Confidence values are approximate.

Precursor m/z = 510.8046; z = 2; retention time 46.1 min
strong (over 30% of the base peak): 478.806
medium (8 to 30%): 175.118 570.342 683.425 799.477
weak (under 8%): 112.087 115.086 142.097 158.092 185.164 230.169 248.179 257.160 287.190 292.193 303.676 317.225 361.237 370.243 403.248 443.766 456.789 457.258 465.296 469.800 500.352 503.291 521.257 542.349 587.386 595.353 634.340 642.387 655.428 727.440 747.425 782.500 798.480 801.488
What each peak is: 175.118 is y_1 +R, 500.352 is y_4 +LLV, 587.386 is y_5 +S, 287.190 is b_1 +(tmt)-G, 521.257 is b_3 +M(ox)S, 634.340 is b_4 +L, 747.425 is b_5 +L, 158.092 is y_1-NH3, 257.160 is y_2-NH3, 370.243 is y_3-NH3, 457.258 is b_3-CH4SO, 570.342 is b_4-CH4SO, 683.425 is b_5-CH4SO, 478.806 is p-CH4SO++, 112.087 is Imm-R-NH3, 230.169 is tag ion
What it could be:
#1 (tmt)-GM(ox)SLLVR 0.99
Modified residues: a TMT 6/10/11-plex tag on the N-terminus and oxidation on M2
Molecular formula: C41[13C]4H82N11[15N]O12S
Theoretical neutral mass: 1019.6000 Da
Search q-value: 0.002
Order not fixed by the main ion series: none

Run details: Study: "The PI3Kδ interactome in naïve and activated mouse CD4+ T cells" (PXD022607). This sample is of Mus musculus origin. Experimental condition: material: CD4+ T cell blasts; extract: streptavidin affinity purification; mixed: p110δ-AviTag vs control pull-down, unstimulated vs TCR-stimulated. Protease used: trypsin. Mass spectrometer: Q Exactive Plus. Fragmentation method: HCD.